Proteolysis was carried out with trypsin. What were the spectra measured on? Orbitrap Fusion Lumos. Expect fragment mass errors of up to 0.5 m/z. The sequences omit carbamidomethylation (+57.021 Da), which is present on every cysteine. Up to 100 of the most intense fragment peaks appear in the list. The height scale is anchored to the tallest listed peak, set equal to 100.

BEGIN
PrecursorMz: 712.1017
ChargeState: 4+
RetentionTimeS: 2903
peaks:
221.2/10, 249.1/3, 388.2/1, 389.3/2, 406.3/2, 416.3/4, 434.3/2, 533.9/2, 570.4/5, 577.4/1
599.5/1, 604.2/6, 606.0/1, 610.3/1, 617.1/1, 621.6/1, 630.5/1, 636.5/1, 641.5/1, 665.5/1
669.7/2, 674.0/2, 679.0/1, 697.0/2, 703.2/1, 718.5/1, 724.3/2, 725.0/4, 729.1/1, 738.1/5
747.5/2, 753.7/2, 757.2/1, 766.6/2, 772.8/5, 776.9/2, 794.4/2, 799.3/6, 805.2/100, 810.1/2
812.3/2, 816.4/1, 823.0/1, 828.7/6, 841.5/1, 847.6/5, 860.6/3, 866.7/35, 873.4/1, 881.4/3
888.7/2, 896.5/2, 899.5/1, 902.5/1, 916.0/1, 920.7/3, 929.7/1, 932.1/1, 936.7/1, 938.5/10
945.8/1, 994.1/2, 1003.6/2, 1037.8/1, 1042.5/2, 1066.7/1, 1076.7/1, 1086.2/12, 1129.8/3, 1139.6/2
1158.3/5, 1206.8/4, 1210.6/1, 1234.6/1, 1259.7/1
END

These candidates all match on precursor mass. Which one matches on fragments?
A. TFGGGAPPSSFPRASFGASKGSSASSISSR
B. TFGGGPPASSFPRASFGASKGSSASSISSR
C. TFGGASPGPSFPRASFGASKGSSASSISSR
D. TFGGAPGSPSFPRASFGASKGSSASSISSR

(D)
Matched b and y ions stand at 22 for A, 21 for B, 25 for C and 28 for D.

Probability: 0.99
Assignments:
a2	221.2
b2	249.1
b5-18	416.3
b5	434.3
b7-18	570.4
y23^3	753.7
y8	794.4
y25^3	805.2
y26^3	828.7
y28^3	866.7
y9	881.4
y19^2	920.7
y10	938.5
y22^2	1086.2
y23^2	1129.8
y24^2	1158.3
y25^2	1206.8